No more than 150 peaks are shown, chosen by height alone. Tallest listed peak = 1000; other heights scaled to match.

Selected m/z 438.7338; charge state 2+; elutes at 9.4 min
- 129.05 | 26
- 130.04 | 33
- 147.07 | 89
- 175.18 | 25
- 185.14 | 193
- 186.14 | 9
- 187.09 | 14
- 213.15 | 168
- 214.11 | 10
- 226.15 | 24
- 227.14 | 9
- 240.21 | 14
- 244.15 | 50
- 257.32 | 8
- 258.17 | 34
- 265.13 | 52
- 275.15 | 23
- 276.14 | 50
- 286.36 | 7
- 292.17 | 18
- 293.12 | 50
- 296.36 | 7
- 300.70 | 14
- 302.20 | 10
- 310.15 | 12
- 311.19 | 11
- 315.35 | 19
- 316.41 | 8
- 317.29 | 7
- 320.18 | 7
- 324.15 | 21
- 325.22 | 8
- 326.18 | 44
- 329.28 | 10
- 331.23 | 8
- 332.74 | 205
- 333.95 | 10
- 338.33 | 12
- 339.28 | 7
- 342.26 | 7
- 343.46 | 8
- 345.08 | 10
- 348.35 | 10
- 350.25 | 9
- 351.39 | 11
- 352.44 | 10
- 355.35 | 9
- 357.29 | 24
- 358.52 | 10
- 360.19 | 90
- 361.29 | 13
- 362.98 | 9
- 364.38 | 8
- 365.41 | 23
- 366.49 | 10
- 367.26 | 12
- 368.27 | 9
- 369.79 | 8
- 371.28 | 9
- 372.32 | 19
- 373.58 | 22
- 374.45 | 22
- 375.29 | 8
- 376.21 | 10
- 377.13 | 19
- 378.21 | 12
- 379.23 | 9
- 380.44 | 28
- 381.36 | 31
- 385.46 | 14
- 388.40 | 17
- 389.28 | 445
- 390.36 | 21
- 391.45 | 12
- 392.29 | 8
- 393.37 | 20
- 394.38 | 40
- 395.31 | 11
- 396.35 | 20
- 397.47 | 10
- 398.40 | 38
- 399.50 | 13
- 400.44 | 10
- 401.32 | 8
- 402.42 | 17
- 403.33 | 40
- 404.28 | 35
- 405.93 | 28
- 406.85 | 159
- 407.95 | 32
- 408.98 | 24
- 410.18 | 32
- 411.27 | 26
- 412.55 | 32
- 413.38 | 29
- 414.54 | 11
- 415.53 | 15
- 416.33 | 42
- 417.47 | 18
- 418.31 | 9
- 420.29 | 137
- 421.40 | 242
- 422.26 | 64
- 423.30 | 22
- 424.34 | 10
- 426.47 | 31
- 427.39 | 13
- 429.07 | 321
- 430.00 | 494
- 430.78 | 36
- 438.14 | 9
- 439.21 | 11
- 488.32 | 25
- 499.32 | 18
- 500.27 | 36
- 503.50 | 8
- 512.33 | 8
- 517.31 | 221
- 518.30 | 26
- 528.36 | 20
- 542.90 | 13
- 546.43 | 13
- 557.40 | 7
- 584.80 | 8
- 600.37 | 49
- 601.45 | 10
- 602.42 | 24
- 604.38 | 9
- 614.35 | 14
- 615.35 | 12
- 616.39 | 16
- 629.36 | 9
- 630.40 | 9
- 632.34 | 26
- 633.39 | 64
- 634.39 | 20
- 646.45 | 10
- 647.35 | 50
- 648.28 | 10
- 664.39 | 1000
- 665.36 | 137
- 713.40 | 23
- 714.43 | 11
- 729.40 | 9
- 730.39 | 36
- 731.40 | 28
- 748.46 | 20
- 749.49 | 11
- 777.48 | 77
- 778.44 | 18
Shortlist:
1. VLM(+15.99)QNQK: 0.99
Modifications: oxidation on M3
Intensity explained: 53%
Source protein: Proliferation marker protein Ki-67 (MKI67, P46013)
Protein's organism: Homo sapiens
Neutral mass: 875.453 Da
Annotated peaks:
y1: 147.07
y2: 275.15
y3: 389.28
y4: 517.31
y5: 664.39
y5²⁺: 332.74
y6: 777.48
b2: 213.15
b3: 360.19
b4: 488.32
b5: 602.42
b6: 730.39
y2-NH3: 258.17
y4-NH3: 500.27
y5-NH3: 647.35
b6-NH3: 713.40
a2: 185.14
p-H2O²⁺: 430.00
b3 isotope: 361.29
y3 isotope: 390.36
y4 isotope: 518.30
y5-NH3 isotope: 648.28
y5 isotope: 665.36
b6-NH3 isotope: 714.43
y6 isotope: 778.44

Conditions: Species sampled: Homo sapiens. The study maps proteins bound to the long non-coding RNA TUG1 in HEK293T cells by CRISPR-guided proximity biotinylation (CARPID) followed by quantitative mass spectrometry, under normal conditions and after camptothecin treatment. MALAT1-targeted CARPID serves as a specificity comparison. Experimental condition: strain: HEK293T; material: cells; treatment: bait: MALAT1-targeting guide RNA; method: CARPID proximity labelling, LC-MS/MS. Digestion: trypsin. Fragments were measured at unit resolution, so match them within 0.5 m/z.